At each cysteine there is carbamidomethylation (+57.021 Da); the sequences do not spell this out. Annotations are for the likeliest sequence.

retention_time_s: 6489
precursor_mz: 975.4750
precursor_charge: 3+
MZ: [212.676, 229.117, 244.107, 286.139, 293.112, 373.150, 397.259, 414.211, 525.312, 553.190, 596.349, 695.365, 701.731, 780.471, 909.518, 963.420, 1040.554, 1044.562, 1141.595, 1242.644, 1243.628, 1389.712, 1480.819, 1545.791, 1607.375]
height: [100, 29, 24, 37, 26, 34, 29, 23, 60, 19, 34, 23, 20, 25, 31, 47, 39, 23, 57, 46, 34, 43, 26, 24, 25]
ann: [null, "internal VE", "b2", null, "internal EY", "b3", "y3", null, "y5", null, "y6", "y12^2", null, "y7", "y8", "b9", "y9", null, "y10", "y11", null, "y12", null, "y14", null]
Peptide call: WGEAGAEYVVESTGVFTTMEK(prop)AGAHLK, 0.90
Mods: propionylation on K21
Formula: C131H198N32O42S
Calculated monoisotopic mass: 2923.4062 Da
Error: -1.0 ppm
Share of listed intensity explained: 65%
Backbone bonds with an ion: 13 of 26
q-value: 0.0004

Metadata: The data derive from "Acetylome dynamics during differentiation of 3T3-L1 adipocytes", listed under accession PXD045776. The sample derives from Mus musculus. Recorded for this sample: strain: 3T3-L1; material: differentiating adipocyte cells; extract: acetyl-lysine peptide immunoaffinity enrichment. The sample was digested using trypsin. Measured on Q Exactive HF.